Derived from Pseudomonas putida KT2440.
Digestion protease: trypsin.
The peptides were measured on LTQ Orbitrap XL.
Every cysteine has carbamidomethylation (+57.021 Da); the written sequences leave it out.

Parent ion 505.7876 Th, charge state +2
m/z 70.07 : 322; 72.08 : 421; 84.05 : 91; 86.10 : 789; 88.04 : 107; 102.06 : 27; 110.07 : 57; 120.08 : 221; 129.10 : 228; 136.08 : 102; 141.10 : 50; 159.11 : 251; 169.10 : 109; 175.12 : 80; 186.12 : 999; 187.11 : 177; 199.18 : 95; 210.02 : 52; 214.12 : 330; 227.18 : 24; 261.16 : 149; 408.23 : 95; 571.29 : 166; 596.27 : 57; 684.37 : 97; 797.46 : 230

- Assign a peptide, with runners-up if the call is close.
  NVLIYFNK (prob. 0.99)

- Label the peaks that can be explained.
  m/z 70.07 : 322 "n/a"; 72.08 : 421 "imm. V"; 84.05 : 91 "n/a"; 86.10 : 789 "imm. L/I"; 88.04 : 107 "n/a"; 102.06 : 27 "n/a"; 110.07 : 57 "n/a"; 120.08 : 221 "imm. F"; 129.10 : 228 "y1-18"; 136.08 : 102 "imm. Y"; 141.10 : 50 "n/a"; 159.11 : 251 "n/a"; 169.10 : 109 "n/a"; 175.12 : 80 "n/a"; 186.12 : 999 "a2"; 187.11 : 177 "n/a"; 199.18 : 95 "int LI-28"; 210.02 : 52 "n/a"; 214.12 : 330 "b2"; 227.18 : 24 "int LI"; 261.16 : 149 "y2"; 408.23 : 95 "y3"; 571.29 : 166 "y4"; 596.27 : 57 "n/a"; 684.37 : 97 "y5"; 797.46 : 230 "y6"

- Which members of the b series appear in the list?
  b2.

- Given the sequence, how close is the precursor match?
  Referenced to the computed m/z of 505.7871, the error is +1.0 ppm.

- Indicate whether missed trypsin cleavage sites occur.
  No.

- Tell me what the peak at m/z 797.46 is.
  The annotation at m/z 797.46 is y6, which stands for the last 6 residues (LIYFNK), charge 1+.